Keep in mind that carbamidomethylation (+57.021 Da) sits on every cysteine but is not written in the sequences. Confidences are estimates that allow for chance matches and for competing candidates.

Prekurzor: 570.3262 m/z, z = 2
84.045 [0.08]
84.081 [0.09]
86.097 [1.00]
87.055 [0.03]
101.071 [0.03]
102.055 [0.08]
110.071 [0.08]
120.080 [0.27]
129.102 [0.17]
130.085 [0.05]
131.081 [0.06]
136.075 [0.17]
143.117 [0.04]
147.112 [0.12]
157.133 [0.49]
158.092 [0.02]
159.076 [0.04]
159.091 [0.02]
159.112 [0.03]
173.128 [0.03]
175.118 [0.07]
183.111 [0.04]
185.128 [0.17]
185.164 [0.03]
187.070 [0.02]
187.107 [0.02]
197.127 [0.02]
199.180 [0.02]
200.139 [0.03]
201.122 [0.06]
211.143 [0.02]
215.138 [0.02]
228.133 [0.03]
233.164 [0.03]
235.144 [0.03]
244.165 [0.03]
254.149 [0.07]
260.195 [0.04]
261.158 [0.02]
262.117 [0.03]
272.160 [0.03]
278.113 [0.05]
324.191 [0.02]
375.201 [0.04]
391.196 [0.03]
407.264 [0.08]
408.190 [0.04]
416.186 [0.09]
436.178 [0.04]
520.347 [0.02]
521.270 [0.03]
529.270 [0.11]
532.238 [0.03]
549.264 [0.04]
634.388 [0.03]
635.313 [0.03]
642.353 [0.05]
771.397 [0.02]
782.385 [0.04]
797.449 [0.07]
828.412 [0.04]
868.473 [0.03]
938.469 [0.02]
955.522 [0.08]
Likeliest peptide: ALSAYNIFIK (confidence 0.99)
Chemical formula: C55H86N12O14
Monoisotopic mass: 1138.6386 Da
Precursor error: -0.7 ppm
Bonds covered: 8 of 9
Protein's organism: Phaeodactylum tricornutum
Residues the ladder does not order: A1-L2
Ions assigned: immonium K-NH3 at 84.081 | immonium L/I at 86.097 | immonium N at 87.055 | immonium F at 120.080 | y1-H2O at 129.102 | y1-NH3 at 130.085 | int SA-CO at 131.081 | immonium Y at 136.075 | y1 at 147.112 | a2 at 157.133 | int SA at 159.076 | int LS-CO at 173.128 | int LS-H2O at 183.111 | b2 at 185.128 | int NI-CO at 200.139 | int LS at 201.122 | int NI at 228.133 | int IF-CO at 233.164 | a3 at 244.165 | b3-H2O at 254.149 | y2 at 260.195 | int IF at 261.158 | b3 at 272.160 | int YN at 278.113 | int NIF at 375.201 | int YNI at 391.196 | y3 at 407.264 | int SAYN at 436.178 | y4 at 520.347 | y5 at 634.388 | y6 at 797.449 | y8 at 955.522

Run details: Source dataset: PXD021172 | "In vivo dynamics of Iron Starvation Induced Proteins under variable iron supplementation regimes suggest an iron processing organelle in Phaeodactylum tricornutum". The sample was sourced from Phaeodactylum tricornutum. Recorded for this sample: material: cells. For digestion, trypsin was used. Acquisition instrument: Q Exactive Plus.